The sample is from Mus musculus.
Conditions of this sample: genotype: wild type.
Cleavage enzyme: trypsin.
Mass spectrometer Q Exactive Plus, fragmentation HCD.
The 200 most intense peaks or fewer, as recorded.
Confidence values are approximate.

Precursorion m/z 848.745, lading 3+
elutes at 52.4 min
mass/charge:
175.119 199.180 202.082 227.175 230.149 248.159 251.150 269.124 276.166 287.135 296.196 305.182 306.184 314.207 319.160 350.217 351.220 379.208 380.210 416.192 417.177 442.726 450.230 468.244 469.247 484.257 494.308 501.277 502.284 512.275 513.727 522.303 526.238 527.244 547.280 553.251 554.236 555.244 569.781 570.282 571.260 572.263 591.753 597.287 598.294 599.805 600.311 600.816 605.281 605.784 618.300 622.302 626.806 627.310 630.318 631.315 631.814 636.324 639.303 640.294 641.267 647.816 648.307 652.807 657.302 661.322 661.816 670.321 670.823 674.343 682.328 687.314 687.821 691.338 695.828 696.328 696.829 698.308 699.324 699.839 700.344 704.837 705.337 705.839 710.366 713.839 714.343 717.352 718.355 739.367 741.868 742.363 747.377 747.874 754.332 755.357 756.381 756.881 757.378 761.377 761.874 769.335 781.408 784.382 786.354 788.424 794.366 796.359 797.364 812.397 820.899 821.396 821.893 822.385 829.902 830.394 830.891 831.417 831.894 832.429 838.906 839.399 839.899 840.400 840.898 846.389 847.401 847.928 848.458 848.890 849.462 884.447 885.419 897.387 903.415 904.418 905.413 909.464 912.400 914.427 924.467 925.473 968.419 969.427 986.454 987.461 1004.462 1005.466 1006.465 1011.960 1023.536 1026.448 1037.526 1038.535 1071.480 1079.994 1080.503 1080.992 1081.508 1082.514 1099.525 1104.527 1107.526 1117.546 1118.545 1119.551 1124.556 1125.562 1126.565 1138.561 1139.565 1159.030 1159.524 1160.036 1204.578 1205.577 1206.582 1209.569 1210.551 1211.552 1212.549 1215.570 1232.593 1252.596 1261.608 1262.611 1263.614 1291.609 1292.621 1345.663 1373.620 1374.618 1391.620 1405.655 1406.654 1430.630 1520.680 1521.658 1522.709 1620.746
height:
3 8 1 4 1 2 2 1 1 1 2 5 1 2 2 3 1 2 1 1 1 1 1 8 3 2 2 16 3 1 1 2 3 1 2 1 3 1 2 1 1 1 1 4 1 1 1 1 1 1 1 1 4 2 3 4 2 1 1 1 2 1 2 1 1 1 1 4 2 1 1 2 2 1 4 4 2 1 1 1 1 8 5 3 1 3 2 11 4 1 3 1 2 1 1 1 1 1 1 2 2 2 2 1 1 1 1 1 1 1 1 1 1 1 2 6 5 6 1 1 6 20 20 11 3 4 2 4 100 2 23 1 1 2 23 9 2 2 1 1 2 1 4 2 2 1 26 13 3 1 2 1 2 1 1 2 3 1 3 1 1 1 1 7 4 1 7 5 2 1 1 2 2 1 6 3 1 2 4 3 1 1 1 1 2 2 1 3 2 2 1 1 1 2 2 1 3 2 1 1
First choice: IISAHGC[Carbamidomethyl]K[Carboxymethyl]VDNSSLTGESEPQTR - 40%
Ion assignments: 175.12 y1+ | 199.18 a2+ | 202.08 internal NS | 227.18 b2+ | 276.17 y2+ | 296.20 b3-H2O+ | 314.21 b3+ | 494.31 a5+ | 501.28 y4+ | 502.28 y4+ 13C | 522.30 b5+ | 618.30 b11-H2O++ | 630.32 y5+ | 717.35 y6+ | 718.36 y6+ 13C | 812.40 b15-H2O++ | 821.40 b15++ | 821.89 b15++ 13C | 846.39 y7+ | 903.42 y8+ | 904.42 y8+ 13C | 905.41 y8+ 13C2 | 914.43 b17++ | 986.45 y9-H2O+ | 987.46 y9-H2O+ 13C | 1004.46 y9+ | 1005.47 y9+ 13C | 1006.47 y9+ 13C2 | 1011.96 y18++ | 1071.48 y19-H2O++ | 1117.55 y10+ | 1118.55 y10+ 13C | 1119.55 y10+ 13C2 | 1204.58 y11+ | 1205.58 y11+ 13C | 1206.58 y11+ 13C2 | 1291.61 y12+ | 1292.62 y12+ 13C | 1405.66 y13+ | 1406.65 y13+ 13C | 1520.68 y14+